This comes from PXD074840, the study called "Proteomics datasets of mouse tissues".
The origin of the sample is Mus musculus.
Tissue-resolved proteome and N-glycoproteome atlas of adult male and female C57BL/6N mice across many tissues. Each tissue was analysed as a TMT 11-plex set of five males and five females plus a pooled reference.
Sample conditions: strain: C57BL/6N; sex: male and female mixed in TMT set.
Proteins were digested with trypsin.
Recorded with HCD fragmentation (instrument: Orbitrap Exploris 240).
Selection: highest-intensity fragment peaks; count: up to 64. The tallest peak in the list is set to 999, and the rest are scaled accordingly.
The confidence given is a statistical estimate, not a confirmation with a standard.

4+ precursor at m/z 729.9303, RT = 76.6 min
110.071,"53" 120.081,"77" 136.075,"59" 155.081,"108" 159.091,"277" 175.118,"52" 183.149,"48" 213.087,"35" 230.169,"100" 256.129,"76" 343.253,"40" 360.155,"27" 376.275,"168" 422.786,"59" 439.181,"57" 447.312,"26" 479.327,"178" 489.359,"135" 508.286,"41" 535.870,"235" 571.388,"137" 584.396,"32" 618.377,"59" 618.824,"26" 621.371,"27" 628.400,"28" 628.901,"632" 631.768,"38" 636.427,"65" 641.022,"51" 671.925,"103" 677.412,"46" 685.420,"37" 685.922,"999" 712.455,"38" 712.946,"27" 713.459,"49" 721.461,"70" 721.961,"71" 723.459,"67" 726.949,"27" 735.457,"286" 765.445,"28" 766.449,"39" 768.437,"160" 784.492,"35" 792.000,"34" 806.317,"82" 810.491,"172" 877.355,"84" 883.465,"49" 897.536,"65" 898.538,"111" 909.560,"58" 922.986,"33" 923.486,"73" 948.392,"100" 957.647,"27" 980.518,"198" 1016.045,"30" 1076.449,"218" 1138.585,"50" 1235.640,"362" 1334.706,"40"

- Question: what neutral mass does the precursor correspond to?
  2915.692 Da, found by subtracting 1.00728 from the m/z and multiplying the difference by 4.

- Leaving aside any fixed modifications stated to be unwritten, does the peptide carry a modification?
  Yes, namely a TMT 6/10/11-plex tag on the N-terminus and a TMT 6/10/11-plex tag on K1.

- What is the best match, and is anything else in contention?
  (+229.16)-K(+229.16)GTVLLADNVIVPGTPDFLAYVR
Assignment confidence: 99%

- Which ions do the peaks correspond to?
  685.922 is b_9^2+, 628.901 is b_8^2+, 1235.640 is y_11, 735.457 is b_10^2+, 535.870 is b_6^2+, 980.518 is y_8, 479.327 is b_5^2+, 768.437 is y_6, 571.388 is b_7^2+, 155.081 is int. PG, 230.169 is whole tag, 120.081 is imm F, 256.129 is int. PGT, 422.786 is b_4^2+, 136.075 is imm Y, 909.560 is b_14-H2O^2+, 175.118 is y_1, 1138.585 is y_10, 883.465 is y_7, 677.412 is b_9-NH3^2+, 508.286 is y_4, 1334.706 is y_12, 213.087 is int. PD, 792.000 is b_11^2+, 957.647 is b_5, 360.155 is int. PDF, 621.371 is y_5, 726.949 is b_10-NH3^2+